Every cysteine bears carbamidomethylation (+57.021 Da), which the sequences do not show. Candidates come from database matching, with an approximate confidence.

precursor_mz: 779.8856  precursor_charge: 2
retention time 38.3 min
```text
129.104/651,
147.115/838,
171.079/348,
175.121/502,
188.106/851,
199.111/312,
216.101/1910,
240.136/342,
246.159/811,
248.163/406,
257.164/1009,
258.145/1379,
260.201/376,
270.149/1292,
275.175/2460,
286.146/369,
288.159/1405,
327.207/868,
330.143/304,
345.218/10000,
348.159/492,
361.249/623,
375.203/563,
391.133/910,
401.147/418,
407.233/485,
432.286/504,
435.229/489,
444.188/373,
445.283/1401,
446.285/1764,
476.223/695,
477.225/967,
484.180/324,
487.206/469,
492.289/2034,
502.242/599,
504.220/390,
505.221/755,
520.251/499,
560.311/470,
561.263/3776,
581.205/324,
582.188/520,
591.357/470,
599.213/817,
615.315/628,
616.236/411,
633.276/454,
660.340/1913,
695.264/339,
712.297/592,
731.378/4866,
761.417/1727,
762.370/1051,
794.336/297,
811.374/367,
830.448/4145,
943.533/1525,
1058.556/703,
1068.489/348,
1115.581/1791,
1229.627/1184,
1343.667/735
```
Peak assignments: 175.121: y1, 246.159: y2, 375.203: y3, 561.263: y5, 660.340: y6, 731.378: y7, 830.448: y8, 943.533: y9, 1058.556: y10, 1115.581: y11, 1229.627: y12, 615.315: y12^2, 1343.667: y13, 216.101: b2, 330.143: b3, 444.188: b4, 616.236: b6, 484.180: b5-NH3, 599.213: b6-NH3, 712.297: b7-NH3, 811.374: b8-NH3, 188.106: a2, 327.207: internal VAVG, 401.147: internal NNGD
Proposed peptides:
1. NTNNGDIVAVGEEAR	0.99
Mods: none | Calculated monoisotopic mass: 1557.7383 Da | Precursor neutral mass: 1557.757 Da

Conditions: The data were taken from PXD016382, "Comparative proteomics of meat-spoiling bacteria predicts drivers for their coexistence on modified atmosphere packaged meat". Conditions of this sample: material: bacterial cells; medium: meat simulation medium; time: exponential growth phase. Protease for the digest: trypsin. Setup: Q Exactive HF-X, HCD.